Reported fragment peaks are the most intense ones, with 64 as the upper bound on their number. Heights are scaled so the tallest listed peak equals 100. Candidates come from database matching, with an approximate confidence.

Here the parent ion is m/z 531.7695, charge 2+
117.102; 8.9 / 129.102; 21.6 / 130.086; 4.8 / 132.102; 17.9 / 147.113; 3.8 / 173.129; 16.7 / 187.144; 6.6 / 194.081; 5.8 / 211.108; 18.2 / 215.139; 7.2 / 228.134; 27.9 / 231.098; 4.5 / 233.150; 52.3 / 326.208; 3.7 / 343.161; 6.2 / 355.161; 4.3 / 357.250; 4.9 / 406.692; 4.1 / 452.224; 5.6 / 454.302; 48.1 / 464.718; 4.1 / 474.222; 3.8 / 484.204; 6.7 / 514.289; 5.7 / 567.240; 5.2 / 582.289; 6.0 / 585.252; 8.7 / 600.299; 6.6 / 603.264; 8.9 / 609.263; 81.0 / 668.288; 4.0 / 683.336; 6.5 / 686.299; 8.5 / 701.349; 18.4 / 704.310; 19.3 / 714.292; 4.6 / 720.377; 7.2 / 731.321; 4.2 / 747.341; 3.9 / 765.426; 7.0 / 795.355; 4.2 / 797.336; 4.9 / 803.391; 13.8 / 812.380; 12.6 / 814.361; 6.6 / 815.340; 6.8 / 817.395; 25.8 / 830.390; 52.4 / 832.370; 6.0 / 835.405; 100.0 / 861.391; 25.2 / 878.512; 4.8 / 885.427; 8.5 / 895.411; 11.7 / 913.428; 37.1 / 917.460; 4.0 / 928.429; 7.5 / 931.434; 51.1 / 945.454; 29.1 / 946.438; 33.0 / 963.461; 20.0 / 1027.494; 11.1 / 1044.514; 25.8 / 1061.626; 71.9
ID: VQDKETETL - 99%
Chemical formula: C44H75N11O19 | Theoretical neutral mass: 1061.5241 Da | Bond coverage: 7 of 8 | Protein match: Rap guanine nucleotide exchange factor 5 (RAPGEF5, Q92565) | Position in protein: 93-101 | Neutral mass: 1061.524 Da | Order taken from the database: K4-E5
What each peak is:
132.10  y1
233.15  y2
720.38  y6
835.41  y7
963.46  y8
228.13  b2
343.16  b3
600.30  b5
701.35  b6
830.39  b7
931.43  b8
215.14  y2-H2O
817.40  y7-H2O
945.45  y8-H2O
946.44  y8-NH3
211.11  b2-NH3
582.29  b5-H2O
683.34  b6-H2O
812.38  b7-H2O
406.69  b7-H2O^2
913.43  b8-H2O
231.10  internal ET
474.22  internal DKET

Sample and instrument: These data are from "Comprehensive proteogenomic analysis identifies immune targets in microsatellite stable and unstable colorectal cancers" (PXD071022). Sample organism: Homo sapiens. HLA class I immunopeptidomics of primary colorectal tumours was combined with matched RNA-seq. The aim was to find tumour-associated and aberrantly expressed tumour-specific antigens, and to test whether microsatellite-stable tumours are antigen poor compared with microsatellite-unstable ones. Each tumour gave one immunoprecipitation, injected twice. The sample: material: primary tumor tissue (colon); clinical group: gastrointestinal stromal tumor; extract: HLA class I peptides (W6/32 immunoprecipitation). There was no protease digestion in this experiment. Recorded on Orbitrap Ascend.